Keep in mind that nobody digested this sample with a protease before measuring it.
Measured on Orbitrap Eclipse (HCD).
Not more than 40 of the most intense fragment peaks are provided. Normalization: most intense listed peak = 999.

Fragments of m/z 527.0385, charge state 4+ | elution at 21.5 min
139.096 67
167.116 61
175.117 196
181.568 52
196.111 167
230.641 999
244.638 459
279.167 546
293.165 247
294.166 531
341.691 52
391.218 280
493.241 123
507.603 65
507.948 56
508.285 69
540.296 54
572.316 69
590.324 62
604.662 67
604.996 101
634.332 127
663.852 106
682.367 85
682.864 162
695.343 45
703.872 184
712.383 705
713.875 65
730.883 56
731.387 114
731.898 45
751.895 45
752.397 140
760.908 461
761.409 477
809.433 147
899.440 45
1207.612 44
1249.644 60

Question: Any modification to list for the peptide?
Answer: No, none to report.

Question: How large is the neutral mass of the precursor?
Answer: 2104.125 Da [(m/z − 1.00728) × 4].

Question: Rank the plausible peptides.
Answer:
- RHPPPPPFQNQQRPPRR 99%

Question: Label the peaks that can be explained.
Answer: 175.117 (y1); 590.324 (y9++); 663.852 (y10++); 712.383 (y11++); 760.908 (y12++); 507.603 (y12+++); 809.433 (y13++); 572.316 (y14+++); 604.662 (y15+++); 294.166 (b2); 391.218 (b3); 196.111 (b3++); 244.638 (b4++); 293.165 (b5++); 682.367 (b6); 341.691 (b6++); 703.872 (y11-NH3++); 752.397 (y12-NH3++); 761.409 (b7-H2O); 604.996 (y15+++ iso1)